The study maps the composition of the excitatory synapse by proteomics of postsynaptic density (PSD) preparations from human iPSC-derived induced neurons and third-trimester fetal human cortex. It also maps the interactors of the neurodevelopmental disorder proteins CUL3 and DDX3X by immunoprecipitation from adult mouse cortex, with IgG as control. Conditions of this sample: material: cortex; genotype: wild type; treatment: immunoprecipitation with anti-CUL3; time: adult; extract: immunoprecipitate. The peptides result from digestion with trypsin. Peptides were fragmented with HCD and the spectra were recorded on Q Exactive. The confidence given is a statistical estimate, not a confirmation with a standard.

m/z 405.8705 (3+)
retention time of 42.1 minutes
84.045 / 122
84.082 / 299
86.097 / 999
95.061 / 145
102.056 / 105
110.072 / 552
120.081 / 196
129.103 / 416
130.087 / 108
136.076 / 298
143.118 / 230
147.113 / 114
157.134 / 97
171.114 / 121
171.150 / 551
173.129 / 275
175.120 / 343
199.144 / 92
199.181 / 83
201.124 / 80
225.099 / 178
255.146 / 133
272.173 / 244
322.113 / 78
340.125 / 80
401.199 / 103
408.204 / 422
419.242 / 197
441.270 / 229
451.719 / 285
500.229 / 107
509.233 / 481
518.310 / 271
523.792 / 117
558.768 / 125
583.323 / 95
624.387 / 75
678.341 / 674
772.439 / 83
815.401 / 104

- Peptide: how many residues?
  Residue count: 10.

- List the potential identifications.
  #1 VVN(deam)SHC(cam)VFPR	99%

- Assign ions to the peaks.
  {"175.120": "y1 +R", "272.173": "y2 +P", "419.242": "y3 +F", "518.310": "y4 +V", "678.341": "y5 +C(cam)", "815.401": "y6 +H", "408.204": "y6²⁺", "451.719": "y7²⁺ +S", "509.233": "y8²⁺ +N(deam)", "558.768": "y9²⁺ +V", "199.144": "b2 +VV", "255.146": "y2-NH3", "500.229": "y8-H2O²⁺", "171.150": "a2", "225.099": "int(SH)", "322.113": "int(N(deam)SH-H2O)", "340.125": "int(N(deam)SH)", "110.072": "imm H", "120.081": "imm F"}

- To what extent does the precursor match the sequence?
  Theoretical m/z = 405.8695, thus error = +2.5 ppm.